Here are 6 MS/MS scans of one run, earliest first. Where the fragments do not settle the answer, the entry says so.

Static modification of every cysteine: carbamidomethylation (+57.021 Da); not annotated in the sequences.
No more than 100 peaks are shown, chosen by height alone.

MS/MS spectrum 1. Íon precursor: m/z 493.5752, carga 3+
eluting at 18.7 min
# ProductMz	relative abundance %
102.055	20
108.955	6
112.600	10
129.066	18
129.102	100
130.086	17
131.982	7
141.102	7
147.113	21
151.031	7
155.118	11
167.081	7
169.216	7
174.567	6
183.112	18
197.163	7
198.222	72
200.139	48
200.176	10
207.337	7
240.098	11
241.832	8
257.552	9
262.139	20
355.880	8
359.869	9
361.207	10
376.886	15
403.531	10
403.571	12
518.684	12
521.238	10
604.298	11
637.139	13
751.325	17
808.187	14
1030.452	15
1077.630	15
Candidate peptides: {"KLNDKETECVDK": "good"}
Mods: only the fixed ones
Elemental formula: C60H103N17O24S
From protein: Mitochondrial import inner membrane translocase subunit (G4VLK9)
Labelled peaks:
m/z 102.055: E immonium
m/z 129.102: y1-H2O+
m/z 130.086: y1-NH3+
m/z 147.113: y1+
m/z 262.139: y2+
m/z 361.207: y3+
m/z 521.238: y4+
m/z 751.325: y6+

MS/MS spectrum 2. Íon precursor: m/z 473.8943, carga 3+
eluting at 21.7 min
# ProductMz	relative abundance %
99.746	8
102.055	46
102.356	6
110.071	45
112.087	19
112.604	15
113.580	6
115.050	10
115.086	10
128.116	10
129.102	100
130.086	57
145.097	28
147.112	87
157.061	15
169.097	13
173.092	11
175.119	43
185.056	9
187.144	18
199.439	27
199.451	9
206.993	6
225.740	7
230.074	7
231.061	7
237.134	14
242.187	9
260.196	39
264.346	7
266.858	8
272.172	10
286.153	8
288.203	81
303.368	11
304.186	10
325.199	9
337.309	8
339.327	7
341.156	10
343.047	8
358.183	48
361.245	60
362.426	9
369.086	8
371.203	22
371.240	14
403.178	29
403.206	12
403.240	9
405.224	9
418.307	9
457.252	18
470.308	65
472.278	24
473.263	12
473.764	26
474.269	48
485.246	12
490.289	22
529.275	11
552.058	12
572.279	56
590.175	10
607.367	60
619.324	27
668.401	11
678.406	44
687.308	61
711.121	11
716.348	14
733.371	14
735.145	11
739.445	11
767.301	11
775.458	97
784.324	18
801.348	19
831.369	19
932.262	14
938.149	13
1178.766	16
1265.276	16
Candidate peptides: {"SNRVDDNEETLK": "firm"}
Mods: none
Elemental formula: C56H94N18O25
Labelled peaks:
m/z 102.055: E immonium
m/z 112.087: R-NH3 immonium
m/z 129.102: y1-H2O+
m/z 130.086: y1-NH3+
m/z 147.112: y1+
m/z 185.056: b2-NH3+
m/z 237.134: y4-NH3++
m/z 242.187: y2-H2O+
m/z 260.196: y2+
m/z 341.156: b3-NH3+
m/z 358.183: b3+
m/z 361.245: y3+
m/z 371.203: int(RVD)
m/z 457.252: b4+
m/z 472.278: y4-H2O+
m/z 485.246: int(NRVD)
m/z 490.289: y4+
m/z 572.279: b5+
m/z 619.324: y5+
m/z 687.308: b6+
m/z 716.348: y6-NH3+
m/z 733.371: y6+
m/z 784.324: b7-NH3+
m/z 801.348: b7+
m/z 831.369: y7-NH3+

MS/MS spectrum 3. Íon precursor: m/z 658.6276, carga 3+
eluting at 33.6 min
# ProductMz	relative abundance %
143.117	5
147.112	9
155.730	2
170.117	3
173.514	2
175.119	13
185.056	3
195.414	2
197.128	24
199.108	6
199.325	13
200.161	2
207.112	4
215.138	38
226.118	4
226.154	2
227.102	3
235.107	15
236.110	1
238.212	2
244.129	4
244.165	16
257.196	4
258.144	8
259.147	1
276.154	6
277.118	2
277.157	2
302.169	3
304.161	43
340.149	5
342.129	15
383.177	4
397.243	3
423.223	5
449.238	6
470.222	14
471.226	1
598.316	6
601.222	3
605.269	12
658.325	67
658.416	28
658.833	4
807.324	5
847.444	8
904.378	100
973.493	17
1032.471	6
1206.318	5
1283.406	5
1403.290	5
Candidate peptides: {"EIDDPEDKKPSDWDER": "good"}
Mods: none
Elemental formula: C83H124N22O34
From protein: SmIrV1 protein (Q04702)
Labelled peaks:
m/z 175.119: y1+
m/z 199.108: int(PE-CO)
m/z 215.138: a2+
m/z 226.154: int(KP)
m/z 227.102: int(PE)
m/z 244.129: int(DK)
m/z 257.196: int(KK)
m/z 304.161: y2+
m/z 340.149: b3-H2O+
m/z 342.129: int(DPE)
m/z 470.222: int(PEDK)
m/z 471.226: int(PEDK) M+1
m/z 598.316: int(PEDKK)
m/z 601.222: int(PSDWD)
m/z 605.269: y4+
m/z 807.324: y6+
m/z 904.378: y7+
m/z 1032.471: y8+

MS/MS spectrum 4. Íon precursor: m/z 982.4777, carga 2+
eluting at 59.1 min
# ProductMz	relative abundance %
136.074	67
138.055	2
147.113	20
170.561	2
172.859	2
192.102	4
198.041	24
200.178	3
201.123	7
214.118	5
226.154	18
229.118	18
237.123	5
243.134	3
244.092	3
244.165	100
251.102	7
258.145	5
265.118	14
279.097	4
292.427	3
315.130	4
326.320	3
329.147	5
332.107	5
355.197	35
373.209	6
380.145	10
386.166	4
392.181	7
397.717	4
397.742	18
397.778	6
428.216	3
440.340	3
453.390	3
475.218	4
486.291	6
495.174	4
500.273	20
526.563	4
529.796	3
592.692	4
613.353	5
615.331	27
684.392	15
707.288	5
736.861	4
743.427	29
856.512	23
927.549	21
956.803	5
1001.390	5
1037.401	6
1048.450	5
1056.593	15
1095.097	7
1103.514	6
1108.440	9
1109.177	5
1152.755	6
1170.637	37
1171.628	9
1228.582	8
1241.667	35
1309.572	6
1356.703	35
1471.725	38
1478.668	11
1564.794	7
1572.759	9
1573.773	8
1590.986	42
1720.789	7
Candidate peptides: {"LDYTDDANEAIKEIEPK": "firm"}
Mods: none
Elemental formula: C85H134N20O33
From protein: Putative heat shock protein 70 (Hsp70)-interacting protein (G4VJJ1)
Labelled peaks:
m/z 136.074: Y immonium
m/z 147.113: y1+
m/z 201.123: a2+
m/z 226.154: y2-H2O+
m/z 229.118: b2+
m/z 237.123: int(YT-CO)
m/z 243.134: int(EI)
m/z 244.092: int(NE)
m/z 244.165: y2+
m/z 251.102: int(DY-CO)
m/z 258.145: int(KE)
m/z 265.118: int(YT)
m/z 279.097: int(DY)
m/z 315.130: int(ANE)
m/z 332.107: int(TDD)
m/z 355.197: y3-H2O+
m/z 373.209: y3+
m/z 380.145: int(DYT)
m/z 386.166: int(ANEA)
m/z 392.181: b3+
m/z 428.216: int(NEAI)
m/z 475.218: b4-H2O+
m/z 486.291: y4+
m/z 495.174: int(DYTD)
m/z 500.273: int(KEIE)
m/z 615.331: y5+
m/z 743.427: y6+
m/z 856.512: y7+
m/z 927.549: y8+
m/z 1037.401: b9+
m/z 1056.593: y9+
m/z 1108.440: b10+
m/z 1170.637: y10+
m/z 1241.667: y11+
m/z 1356.703: y12+
m/z 1471.725: y13+
m/z 1478.668: b13+
m/z 1572.759: y14+
m/z 1573.773: y14+ M+1
m/z 1720.789: b15+

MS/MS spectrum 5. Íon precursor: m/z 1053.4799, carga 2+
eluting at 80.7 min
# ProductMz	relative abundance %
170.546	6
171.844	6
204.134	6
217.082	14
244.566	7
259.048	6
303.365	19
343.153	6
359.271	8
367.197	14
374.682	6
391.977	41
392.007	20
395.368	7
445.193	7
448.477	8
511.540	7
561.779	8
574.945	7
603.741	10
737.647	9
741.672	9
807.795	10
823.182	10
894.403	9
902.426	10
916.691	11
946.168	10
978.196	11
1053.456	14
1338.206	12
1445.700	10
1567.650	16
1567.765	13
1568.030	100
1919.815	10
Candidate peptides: {"SEIDLQDIM[+15.9949]DAYESIYGK": "tentative"}
Labelled peaks:
m/z 204.134: y2+
m/z 217.082: b2+
m/z 367.197: y3+
m/z 445.193: b4+

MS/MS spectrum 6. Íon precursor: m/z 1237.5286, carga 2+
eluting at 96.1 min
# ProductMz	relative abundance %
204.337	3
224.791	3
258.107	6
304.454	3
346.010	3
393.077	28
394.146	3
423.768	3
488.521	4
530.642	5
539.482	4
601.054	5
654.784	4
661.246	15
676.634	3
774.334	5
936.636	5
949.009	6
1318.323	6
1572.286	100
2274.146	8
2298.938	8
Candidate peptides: {"[-17.0265]-QYEQEIQMAAEAPLPDEGDEDL": "tentative"}
Labelled peaks:
m/z 661.246: b5+
m/z 774.334: b6+

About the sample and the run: The sample was obtained from Schistosoma mansoni. Recorded for this sample: material: esophageal fragment of adult worm; time: adult, 45 days after mouse infection. Protein cleavage by trypsin. Mass spectrometer: Q Exactive HF.